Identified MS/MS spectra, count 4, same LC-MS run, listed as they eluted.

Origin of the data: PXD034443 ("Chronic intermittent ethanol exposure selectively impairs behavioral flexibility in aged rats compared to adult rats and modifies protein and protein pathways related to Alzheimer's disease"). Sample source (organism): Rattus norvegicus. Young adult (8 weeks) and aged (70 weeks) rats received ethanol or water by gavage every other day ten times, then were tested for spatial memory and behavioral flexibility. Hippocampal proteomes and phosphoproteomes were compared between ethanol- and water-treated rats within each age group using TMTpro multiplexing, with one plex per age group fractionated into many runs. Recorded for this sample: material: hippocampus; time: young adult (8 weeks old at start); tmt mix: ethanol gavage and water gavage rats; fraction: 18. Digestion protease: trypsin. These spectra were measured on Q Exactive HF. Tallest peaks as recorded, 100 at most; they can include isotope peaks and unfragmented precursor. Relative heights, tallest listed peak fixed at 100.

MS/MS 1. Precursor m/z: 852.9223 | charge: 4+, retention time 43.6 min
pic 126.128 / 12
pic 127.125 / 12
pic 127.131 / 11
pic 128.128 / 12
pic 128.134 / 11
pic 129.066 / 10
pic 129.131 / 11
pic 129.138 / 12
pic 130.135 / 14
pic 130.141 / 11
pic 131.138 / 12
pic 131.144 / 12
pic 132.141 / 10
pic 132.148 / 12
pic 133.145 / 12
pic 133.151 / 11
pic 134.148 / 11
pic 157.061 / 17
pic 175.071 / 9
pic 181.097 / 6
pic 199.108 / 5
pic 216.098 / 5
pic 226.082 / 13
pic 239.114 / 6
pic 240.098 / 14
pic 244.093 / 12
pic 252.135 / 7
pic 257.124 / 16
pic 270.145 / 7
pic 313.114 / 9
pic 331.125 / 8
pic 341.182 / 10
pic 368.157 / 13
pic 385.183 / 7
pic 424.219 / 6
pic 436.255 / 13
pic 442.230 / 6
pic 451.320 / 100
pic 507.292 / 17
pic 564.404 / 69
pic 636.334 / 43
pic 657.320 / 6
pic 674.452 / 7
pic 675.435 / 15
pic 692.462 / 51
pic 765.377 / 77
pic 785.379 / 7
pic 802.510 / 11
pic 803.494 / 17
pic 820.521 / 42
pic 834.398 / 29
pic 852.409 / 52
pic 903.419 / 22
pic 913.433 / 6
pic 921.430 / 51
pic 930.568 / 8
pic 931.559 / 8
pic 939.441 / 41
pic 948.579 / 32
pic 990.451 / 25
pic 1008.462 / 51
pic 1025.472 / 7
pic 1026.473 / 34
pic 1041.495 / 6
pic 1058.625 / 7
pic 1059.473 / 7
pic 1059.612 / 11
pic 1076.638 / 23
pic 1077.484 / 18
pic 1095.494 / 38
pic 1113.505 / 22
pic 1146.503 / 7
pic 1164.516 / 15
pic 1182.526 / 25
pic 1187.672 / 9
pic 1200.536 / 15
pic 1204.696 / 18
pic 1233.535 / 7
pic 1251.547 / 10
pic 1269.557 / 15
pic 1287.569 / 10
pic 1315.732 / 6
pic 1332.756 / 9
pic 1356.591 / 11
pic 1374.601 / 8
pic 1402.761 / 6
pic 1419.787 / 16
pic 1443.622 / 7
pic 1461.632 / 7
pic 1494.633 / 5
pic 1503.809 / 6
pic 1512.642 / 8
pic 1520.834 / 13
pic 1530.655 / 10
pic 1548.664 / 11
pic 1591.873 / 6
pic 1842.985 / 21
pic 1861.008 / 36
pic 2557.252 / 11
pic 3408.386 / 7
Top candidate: (tmtpro)-MAEESSSSSSSSSPTAATSQQQQQQLK(tmtpro) - high
Annotation: 126.128 -> reporter | 127.125 -> reporter | 127.131 -> reporter | 128.128 -> reporter | 128.134 -> reporter | 129.131 -> reporter | 129.138 -> reporter | 130.135 -> reporter | 130.141 -> reporter | 131.138 -> reporter | 131.144 -> reporter | 132.141 -> reporter | 132.148 -> reporter | 133.145 -> reporter | 133.151 -> reporter | 134.148 -> reporter | 157.061 -> internal SS-H2O | 175.071 -> internal SS | 181.097 -> internal PT-H2O | 199.108 -> internal PT | 216.098 -> internal SQ | 252.135 -> internal PTA-H2O | 257.124 -> internal QQ | 270.145 -> internal PTA | 341.182 -> internal PTAA | 385.183 -> internal QQQ | 436.255 -> b1 | 442.230 -> internal PTAAT | 451.320 -> y1 | 507.292 -> b2 | 564.404 -> y2 | 636.334 -> b3 | 674.452 -> y3-H2O | 675.435 -> y3-NH3 | 692.462 -> y3 | 765.377 -> b4 | 802.510 -> y4-H2O | 803.494 -> y4-NH3 | 820.521 -> y4 | 834.398 -> b5-H2O | 921.430 -> b6-H2O | 931.559 -> y5-NH3 | 939.441 -> b6 | 948.579 -> y5 | 1008.462 -> b7-H2O | 1026.473 -> b7 | 1059.612 -> y6-NH3 | 1076.638 -> y6 | 1095.494 -> b8-H2O | 1113.505 -> b8 | 1182.526 -> b9-H2O | 1187.672 -> y7-NH3 | 1200.536 -> b9 | 1204.696 -> y7 | 1269.557 -> b10-H2O | 1287.569 -> b10 | 1315.732 -> y8-NH3 | 1332.756 -> y8 | 1356.591 -> b11-H2O | 1374.601 -> b11 | 1402.761 -> y9-NH3 | 1419.787 -> y9 | 1443.622 -> b12-H2O | 1461.632 -> b12 | 1503.809 -> y10-NH3 | 1520.834 -> y10 | 1530.655 -> b13-H2O | 1548.664 -> b13 | 1591.873 -> y11 | 1842.985 -> y14-H2O | 1861.008 -> y14 | 2557.252 -> y22

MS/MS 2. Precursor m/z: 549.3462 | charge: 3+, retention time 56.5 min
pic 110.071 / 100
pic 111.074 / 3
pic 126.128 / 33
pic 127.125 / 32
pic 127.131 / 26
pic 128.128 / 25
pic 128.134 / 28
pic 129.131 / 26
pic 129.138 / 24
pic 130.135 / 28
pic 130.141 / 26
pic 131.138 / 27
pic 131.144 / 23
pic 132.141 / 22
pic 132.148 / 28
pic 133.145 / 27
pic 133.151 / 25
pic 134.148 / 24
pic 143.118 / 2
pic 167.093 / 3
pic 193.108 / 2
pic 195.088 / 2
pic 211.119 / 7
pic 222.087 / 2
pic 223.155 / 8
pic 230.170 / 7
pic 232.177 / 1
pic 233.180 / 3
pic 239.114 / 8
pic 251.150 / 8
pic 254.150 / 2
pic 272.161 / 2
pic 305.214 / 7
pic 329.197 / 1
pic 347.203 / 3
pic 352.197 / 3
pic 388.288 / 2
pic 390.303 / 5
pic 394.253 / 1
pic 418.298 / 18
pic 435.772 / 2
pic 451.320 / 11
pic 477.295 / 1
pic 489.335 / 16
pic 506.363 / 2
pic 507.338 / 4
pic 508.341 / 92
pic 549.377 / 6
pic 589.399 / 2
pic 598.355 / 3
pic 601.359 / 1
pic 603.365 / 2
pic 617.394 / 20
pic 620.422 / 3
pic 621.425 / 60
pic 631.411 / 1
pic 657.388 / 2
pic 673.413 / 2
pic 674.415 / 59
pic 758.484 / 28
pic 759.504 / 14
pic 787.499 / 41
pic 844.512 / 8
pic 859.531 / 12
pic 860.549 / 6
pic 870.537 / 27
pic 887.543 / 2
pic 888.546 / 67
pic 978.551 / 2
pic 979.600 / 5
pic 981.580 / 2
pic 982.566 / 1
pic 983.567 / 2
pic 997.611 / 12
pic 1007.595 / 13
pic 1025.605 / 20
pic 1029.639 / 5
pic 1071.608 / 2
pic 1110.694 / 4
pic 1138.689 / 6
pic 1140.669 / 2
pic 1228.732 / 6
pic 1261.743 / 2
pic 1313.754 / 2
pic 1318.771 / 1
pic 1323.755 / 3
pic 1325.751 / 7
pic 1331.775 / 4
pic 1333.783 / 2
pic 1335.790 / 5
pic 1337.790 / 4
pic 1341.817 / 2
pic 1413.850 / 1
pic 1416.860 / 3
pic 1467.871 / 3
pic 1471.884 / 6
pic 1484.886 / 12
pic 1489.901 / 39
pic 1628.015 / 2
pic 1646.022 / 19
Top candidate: (tmtpro)-LAQGLTHLGK(tmtpro) - high
Annotation: 110.071 -> immonium H | 111.074 -> immonium H M+1 | 126.128 -> reporter | 127.125 -> reporter | 127.131 -> reporter | 128.128 -> reporter | 128.134 -> reporter | 129.131 -> reporter | 129.138 -> reporter | 130.135 -> reporter | 130.141 -> reporter | 131.138 -> reporter | 131.144 -> reporter | 132.141 -> reporter | 132.148 -> reporter | 133.145 -> reporter | 133.151 -> reporter | 134.148 -> reporter | 211.119 -> internal TH-CO | 223.155 -> internal HL-CO | 239.114 -> internal TH | 251.150 -> internal HL | 254.150 -> internal GLT-H2O | 272.161 -> internal GLT | 305.214 -> tag ion | 352.197 -> internal LTH | 390.303 -> a1 | 418.298 -> b1 | 451.320 -> y1 | 489.335 -> b2 | 508.341 -> y2 | 589.399 -> a3 | 598.355 -> b9++ | 617.394 -> b3 | 621.425 -> y3 | 657.388 -> b4-NH3 | 674.415 -> b4 | 758.484 -> y4 | 759.504 -> a5 | 787.499 -> b5 | 859.531 -> y5 | 860.549 -> a6 | 870.537 -> b6-H2O | 888.546 -> b6 | 997.611 -> a7 | 1007.595 -> b7-H2O | 1025.605 -> b7 | 1029.639 -> y7 | 1110.694 -> a8 | 1138.689 -> b8 | 1140.669 -> y8-NH3 | 1228.732 -> y9 | 1646.022 -> prec

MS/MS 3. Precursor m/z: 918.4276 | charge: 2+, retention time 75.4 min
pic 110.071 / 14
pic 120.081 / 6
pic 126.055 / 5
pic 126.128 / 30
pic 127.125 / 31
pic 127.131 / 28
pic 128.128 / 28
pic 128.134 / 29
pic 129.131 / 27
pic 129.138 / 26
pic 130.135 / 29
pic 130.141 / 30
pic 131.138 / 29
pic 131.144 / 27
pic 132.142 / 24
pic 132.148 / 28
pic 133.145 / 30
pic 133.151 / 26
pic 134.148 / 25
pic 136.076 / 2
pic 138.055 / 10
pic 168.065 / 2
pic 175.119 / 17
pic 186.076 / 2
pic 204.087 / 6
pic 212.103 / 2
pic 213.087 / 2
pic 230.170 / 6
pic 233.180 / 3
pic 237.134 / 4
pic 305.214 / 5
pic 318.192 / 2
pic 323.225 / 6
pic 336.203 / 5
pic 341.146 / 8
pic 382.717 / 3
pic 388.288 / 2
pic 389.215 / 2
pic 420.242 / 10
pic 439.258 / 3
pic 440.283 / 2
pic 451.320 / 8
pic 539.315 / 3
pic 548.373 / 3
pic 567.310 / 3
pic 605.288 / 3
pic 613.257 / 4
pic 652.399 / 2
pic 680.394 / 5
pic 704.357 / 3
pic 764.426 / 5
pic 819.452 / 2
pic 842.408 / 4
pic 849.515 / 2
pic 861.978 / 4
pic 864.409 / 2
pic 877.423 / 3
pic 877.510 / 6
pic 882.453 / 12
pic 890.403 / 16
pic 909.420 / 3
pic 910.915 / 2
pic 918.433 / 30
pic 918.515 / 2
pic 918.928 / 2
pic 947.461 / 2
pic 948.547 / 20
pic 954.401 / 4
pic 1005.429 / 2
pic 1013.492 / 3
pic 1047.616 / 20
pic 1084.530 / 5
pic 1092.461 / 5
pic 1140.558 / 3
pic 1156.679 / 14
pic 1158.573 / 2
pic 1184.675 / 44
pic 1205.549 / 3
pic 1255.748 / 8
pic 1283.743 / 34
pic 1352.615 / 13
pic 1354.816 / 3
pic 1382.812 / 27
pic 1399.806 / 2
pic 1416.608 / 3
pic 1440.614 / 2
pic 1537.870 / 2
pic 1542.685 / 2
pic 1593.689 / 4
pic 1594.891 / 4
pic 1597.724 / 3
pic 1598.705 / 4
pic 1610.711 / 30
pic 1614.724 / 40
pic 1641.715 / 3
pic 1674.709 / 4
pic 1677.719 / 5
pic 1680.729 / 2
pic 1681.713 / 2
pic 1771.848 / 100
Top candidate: (tmtpro)-DFLSDMAM(ox)SEVDR - fairly high
Annotation: 120.081 -> immonium F | 126.128 -> reporter | 127.125 -> reporter | 127.131 -> reporter | 128.128 -> reporter | 128.134 -> reporter | 129.131 -> reporter | 129.138 -> reporter | 130.135 -> reporter | 130.141 -> reporter | 131.138 -> reporter | 131.144 -> reporter | 132.142 -> reporter | 132.148 -> reporter | 133.145 -> reporter | 133.151 -> reporter | 134.148 -> reporter | 175.119 -> y1 | 305.214 -> tag ion | 389.215 -> y3 | 420.242 -> b1 | 539.315 -> a2 | 567.310 -> b2 | 605.288 -> y5 | 652.399 -> a3 | 680.394 -> b3 | 882.453 -> b5 | 890.403 -> y8-CH4SO | 909.420 -> prec-H2O++ | 918.433 -> prec++ | 918.928 -> prec++ M+1 | 954.401 -> y8 | 1005.429 -> y9-CH4SO | 1013.492 -> b6 | 1084.530 -> b7 | 1092.461 -> y10-CH4SO | 1205.549 -> y11-CH4SO | 1352.615 -> y12-CH4SO | 1416.608 -> y12

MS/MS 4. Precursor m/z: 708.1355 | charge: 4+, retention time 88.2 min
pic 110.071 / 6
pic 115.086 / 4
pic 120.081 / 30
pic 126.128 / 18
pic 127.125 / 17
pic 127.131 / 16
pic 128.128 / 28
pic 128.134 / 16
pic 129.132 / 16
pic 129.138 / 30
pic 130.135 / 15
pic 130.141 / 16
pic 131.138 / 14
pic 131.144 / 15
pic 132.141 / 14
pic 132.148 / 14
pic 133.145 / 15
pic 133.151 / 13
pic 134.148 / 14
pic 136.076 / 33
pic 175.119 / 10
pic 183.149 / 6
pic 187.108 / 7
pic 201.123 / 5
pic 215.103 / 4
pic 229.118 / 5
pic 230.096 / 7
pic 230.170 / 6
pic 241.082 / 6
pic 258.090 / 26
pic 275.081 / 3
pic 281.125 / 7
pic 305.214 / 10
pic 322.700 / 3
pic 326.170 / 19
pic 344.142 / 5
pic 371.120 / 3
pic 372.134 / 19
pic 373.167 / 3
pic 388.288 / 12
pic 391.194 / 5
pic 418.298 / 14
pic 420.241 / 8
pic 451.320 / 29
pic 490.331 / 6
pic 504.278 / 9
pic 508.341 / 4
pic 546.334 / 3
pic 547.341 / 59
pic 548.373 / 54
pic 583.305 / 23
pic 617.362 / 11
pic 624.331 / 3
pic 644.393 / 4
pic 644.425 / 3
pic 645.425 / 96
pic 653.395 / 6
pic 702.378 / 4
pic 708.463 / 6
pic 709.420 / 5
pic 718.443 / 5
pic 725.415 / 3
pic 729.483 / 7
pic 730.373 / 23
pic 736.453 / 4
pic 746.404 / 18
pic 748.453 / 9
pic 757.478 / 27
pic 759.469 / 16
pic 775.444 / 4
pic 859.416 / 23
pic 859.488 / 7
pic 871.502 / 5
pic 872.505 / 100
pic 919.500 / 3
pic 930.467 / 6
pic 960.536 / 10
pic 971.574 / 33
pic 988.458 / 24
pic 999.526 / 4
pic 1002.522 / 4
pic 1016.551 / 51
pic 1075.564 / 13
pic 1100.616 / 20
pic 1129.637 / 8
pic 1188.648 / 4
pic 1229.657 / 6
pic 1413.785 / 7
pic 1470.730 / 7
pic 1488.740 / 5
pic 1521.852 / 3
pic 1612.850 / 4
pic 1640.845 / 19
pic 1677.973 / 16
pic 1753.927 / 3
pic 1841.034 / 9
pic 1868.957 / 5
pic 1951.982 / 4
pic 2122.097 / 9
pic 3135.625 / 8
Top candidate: (tmtpro)-IEPIDVEEGDSIVLPC(cam)NPPK(tmtpro) - high
Annotation: 126.128 -> reporter | 127.125 -> reporter | 127.131 -> reporter | 128.128 -> reporter | 128.134 -> reporter | 129.132 -> reporter | 129.138 -> reporter | 130.135 -> reporter | 130.141 -> reporter | 131.138 -> reporter | 131.144 -> reporter | 132.141 -> reporter | 132.148 -> reporter | 133.145 -> reporter | 133.151 -> reporter | 134.148 -> reporter | 187.108 -> internal DV-CO | 201.123 -> internal SI | 215.103 -> internal DV | 229.118 -> internal ID | 230.096 -> internal PC(cam)-CO | 258.090 -> internal PC(cam) | 275.081 -> internal C(cam)N | 305.214 -> tag ion | 326.170 -> internal PID | 372.134 -> internal PC(cam)N | 418.298 -> b1 | 451.320 -> y1 | 547.341 -> b2 | 548.373 -> y2 | 644.393 -> b3 | 645.425 -> y3 | 729.483 -> a4 | 757.478 -> b4 | 759.469 -> y4 | 872.505 -> b5 | 919.500 -> y5 | 971.574 -> b6 | 999.526 -> y6-NH3 | 1016.551 -> y6 | 1100.616 -> b7 | 1129.637 -> y7 | 1229.657 -> b8 | 1470.730 -> b11-H2O | 1488.740 -> b11